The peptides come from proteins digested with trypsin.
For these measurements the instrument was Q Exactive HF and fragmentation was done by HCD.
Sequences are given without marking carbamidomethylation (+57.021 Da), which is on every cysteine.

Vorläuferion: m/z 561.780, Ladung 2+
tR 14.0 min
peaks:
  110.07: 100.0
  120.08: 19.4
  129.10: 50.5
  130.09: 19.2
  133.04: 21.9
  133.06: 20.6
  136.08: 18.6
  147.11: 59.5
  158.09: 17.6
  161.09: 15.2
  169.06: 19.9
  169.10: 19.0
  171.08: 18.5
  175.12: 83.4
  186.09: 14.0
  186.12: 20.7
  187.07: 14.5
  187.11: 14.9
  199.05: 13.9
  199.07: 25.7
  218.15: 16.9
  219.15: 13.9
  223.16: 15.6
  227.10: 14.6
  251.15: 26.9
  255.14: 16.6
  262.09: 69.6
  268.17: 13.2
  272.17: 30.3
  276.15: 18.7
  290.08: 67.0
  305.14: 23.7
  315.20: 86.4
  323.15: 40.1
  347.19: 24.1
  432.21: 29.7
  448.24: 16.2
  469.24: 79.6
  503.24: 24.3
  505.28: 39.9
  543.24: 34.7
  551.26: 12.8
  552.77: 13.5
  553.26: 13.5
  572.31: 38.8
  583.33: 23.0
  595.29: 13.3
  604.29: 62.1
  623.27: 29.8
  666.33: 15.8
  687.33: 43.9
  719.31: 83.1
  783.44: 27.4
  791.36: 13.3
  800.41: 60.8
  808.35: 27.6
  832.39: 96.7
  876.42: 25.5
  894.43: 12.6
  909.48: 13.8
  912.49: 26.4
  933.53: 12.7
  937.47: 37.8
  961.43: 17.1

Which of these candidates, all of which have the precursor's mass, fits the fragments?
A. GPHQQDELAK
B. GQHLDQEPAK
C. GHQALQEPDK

Choice B (GQHLDQEPAK). b and y ions that find a matching peak: 2 for A, 11 for B and 3 for C.

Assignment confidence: 0.99
Matched peaks:
147.11,y1
218.15,y2
315.20,y3
572.31,y5
687.33,y6
800.41,y7
937.47,y8
469.24,y8^2
186.09,b2
323.15,b3
551.26,b5
129.10,y1-18
130.09,y1-17
169.06,b2-17
305.14,b3-18
158.09,a2
553.26,prec-17^2
110.07,imm H